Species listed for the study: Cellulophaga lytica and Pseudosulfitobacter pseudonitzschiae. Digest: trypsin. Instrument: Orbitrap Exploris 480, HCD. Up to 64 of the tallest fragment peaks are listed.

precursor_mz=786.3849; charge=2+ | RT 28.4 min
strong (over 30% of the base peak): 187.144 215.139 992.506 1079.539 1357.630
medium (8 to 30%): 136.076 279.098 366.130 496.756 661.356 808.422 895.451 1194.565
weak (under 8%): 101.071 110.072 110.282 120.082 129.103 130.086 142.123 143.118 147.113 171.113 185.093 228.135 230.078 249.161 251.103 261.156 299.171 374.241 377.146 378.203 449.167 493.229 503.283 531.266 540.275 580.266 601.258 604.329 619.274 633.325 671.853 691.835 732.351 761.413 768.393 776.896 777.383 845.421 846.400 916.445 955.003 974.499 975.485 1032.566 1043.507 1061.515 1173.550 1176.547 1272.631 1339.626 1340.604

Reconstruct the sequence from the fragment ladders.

A precursor at m/z 786.3849 with charge 2+ means a neutral mass of 1570.755 Da.

y ions read from the C-terminal end; the starting point is water plus a proton (19.018):
y1 147.113: +128.095 = K
y2 261.156: +114.043 = N
y3 374.241: +113.085 = L/I
y4 503.283: +129.042 = E
y5 604.329: +101.046 = T
y6 661.356: +57.027 = G
y7 808.422: +147.066 = F
y8 895.451: +87.029 = S
y9 992.506: +97.055 = P
y10 1079.539: +87.033 = S
y11 1194.565: +115.026 = D
y12 1357.630: +163.065 = Y
Step from the last y ion to MH+: 214.13 = a gap (could be L/I + T, in either order)

Start at 1.007 (a proton) and follow the b series from the N-terminus:
b2 215.139: +214.132 = a gap (could be L/I + T, in either order)
b3 378.203: +163.064 = Y
b4 493.229: +115.026 = D
b5 580.266: +87.037 = S

Combined: <gap 214.132>YDSPSFGTELNK. These steps give only the mass of each gap. L stands for leucine or isoleucine, which have the same mass.

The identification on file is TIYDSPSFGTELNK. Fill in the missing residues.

TI accounts for the 214.132 gap (calc. 214.132).
Its calculated mass is 1570.752 Da, and the precursor gives 1570.755.

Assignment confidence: 0.99
Peak assignments: 120.08 [imm F] | 129.10 [y1-H2O] | 130.09 [y1-NH3] | 136.08 [imm Y] | 147.11 [y1] | 185.09 [SP internal] | 187.14 [a2] | 215.14 [b2] | 228.14 [LN internal] | 251.10 [YD-CO internal] | 261.16 [y2] | 279.10 [YD internal] | 366.13 [YDS internal] | 374.24 [y3] | 378.20 [b3] | 493.23 [b4] | 496.76 [y9++] | 503.28 [y4] | 531.27 [y10-H2O++] | 540.28 [y10++] | 580.27 [b5] | 604.33 [y5] | 619.27 [PSFGTE internal] | 661.36 [y6] | 777.38 [parent-H2O++] | 808.42 [y7] | 895.45 [y8] | 974.50 [y9-H2O] | 975.49 [y9-NH3] | 992.51 [y9] | 1079.54 [y10] | 1176.55 [y11-H2O] | 1194.57 [y11] | 1339.63 [y12-H2O] | 1340.60 [y12-NH3] | 1357.63 [y12]